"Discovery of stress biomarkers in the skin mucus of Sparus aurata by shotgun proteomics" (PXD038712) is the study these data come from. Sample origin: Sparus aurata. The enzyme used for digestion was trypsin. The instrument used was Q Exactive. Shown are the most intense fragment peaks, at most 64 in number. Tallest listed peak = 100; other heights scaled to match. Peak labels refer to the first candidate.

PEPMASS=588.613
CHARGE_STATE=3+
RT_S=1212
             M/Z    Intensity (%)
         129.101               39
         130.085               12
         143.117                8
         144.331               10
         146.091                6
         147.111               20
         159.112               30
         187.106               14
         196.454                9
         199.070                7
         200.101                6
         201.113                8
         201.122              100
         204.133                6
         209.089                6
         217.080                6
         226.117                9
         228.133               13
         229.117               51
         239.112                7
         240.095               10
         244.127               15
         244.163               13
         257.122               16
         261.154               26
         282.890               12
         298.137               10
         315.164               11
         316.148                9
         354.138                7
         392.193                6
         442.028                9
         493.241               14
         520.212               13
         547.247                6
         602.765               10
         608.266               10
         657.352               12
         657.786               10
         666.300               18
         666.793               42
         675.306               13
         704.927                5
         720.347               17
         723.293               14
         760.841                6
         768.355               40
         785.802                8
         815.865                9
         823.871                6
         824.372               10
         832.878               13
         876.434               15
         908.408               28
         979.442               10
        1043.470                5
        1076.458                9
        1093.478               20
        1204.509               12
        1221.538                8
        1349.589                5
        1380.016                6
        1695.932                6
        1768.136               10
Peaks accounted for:
m/z 147.111: y1 +K
m/z 261.154: y2 +N
m/z 392.193: y3 +M
m/z 493.241: y4 +T
m/z 608.266: y5 +D
m/z 723.293: y6 +D
m/z 908.408: y8 +GK
m/z 979.442: y9 +A
m/z 1093.478: y10 +N
m/z 547.247: y10++
m/z 1221.538: y11 +Q
m/z 1349.589: y12 +Q
m/z 675.306: y12++
m/z 768.355: y14++ +SV
m/z 832.878: y15++ +E
m/z 229.117: b2 +VE
m/z 316.148: b3 +S
m/z 129.101: y1-H2O
m/z 130.085: y1-NH3
m/z 244.127: y2-NH3
m/z 1076.458: y10-NH3
m/z 1204.509: y11-NH3
m/z 602.765: y11-NH3++
m/z 666.300: y12-H2O++
m/z 666.793: y12-NH3++
m/z 823.871: y15-H2O++
m/z 298.137: b3-H2O
m/z 201.122: a2
m/z 159.112: internal-SV-CO
m/z 187.106: internal-SV
m/z 199.070: internal-ES-H2O
m/z 217.080: internal-ES
m/z 228.133: internal-VQ
m/z 257.122: internal-QQ
m/z 315.164: internal-SVQ
m/z 824.372: y15-H2O++ isotope
Suggested sequence: VESVQQNAGKDDTMNK
Assignment confidence: 99%
Chemical formula: C70H118N22O29S
Backbone bonds with an ion: 14 of 15
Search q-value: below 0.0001
Residues the ladder does not order: G9-K10